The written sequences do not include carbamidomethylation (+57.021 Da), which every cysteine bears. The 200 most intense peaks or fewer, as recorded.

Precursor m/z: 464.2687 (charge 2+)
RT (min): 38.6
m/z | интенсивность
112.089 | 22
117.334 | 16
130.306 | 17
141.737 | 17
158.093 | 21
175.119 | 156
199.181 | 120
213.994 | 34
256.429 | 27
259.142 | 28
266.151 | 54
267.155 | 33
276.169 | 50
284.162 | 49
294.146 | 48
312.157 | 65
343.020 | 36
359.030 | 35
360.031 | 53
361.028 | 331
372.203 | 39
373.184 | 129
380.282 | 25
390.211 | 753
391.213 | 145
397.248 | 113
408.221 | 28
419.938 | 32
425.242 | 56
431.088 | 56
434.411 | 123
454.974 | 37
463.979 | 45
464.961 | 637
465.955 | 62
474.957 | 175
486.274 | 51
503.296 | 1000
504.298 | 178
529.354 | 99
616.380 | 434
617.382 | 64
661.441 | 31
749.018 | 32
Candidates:
1. (-17.03)-QSILLNTR (very strong)
Elemental formula: C40H70N12O13 | Monoisotopic mass: 926.5185 Da | Matched intensity: 61% | Cleavages seen: 5 of 7 | From protein: Uncharacterized protein C22orf31 (C22orf31, O95567) | Residues: 19-26 | Precursor neutral mass: 926.523 Da | Order not shown by the fragments: Q1-I3
Assignments: R-NH3 immonium 112.089; y1-NH3 158.093; y1 175.119; y2-NH3 259.142; y2 276.169; a3 284.162; b3-H2O 294.146; b3 312.157; y3-H2O 372.203; y3-NH3 373.184; y3 390.211; y3+i 391.213; a4 397.248; b4 425.242; y4-NH3 486.274; y4 503.296; y4+i 504.298; y5 616.380; y5+i 617.382

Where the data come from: The specimen is from Homo sapiens. Proteolytic enzyme: trypsin. Which fragmentation method? HCD.